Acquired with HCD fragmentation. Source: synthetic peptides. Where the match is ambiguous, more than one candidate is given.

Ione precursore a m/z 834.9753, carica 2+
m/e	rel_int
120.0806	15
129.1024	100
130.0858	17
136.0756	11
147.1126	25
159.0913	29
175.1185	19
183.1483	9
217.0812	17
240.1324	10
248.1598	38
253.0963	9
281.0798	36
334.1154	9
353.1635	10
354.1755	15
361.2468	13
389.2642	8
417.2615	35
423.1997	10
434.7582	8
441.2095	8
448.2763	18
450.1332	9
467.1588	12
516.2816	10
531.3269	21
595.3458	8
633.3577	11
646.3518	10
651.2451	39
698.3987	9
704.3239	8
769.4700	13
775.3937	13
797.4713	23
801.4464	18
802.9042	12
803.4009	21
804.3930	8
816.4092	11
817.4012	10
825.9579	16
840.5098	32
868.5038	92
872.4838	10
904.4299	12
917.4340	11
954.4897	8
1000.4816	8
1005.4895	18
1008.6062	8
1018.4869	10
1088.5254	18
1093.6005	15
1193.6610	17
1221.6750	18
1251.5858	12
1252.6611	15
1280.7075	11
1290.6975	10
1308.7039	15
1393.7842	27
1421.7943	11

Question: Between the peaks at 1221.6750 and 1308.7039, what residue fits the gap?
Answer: The peaks are 87.0289 apart, matching serine (S) with residue mass 87.0320.

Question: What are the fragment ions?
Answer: y1 +K 147.11, y2 +T 248.16, y3 +L 361.25, y4 +S 448.28, y6 +GQ 633.36, y8 +PA 801.45, y9 +A 872.48, b3 +RFL 417.26, b6 +PPS 698.40, b7 +V 797.47, b8 +A 868.50, b8^2+ 434.76, b12 1221.68, b13 +S 1308.70, b14 +L 1421.79, y1-H2O 129.10, y1-NH3 130.09, b13-H2O 1290.70, a3 389.26, a7 769.47, a8 840.51, a13 1280.71, int(APA) 240.13, int(PAGQ) 354.18, int(PAGQS) 441.21, Imm-F 120.08

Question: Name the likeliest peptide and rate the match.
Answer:
1. RFLPPSVAPAGQSLTK (confidence 0.99)

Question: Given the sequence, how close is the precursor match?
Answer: Error in ppm: +0.1 (calculated m/z 834.9752).

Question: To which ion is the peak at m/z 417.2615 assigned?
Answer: The annotation at m/z 417.2615 is b3, which stands for the first 3 residues (RFL), charge 1+.

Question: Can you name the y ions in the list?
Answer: y1, y2, y3, y4, y6, y8 and y9.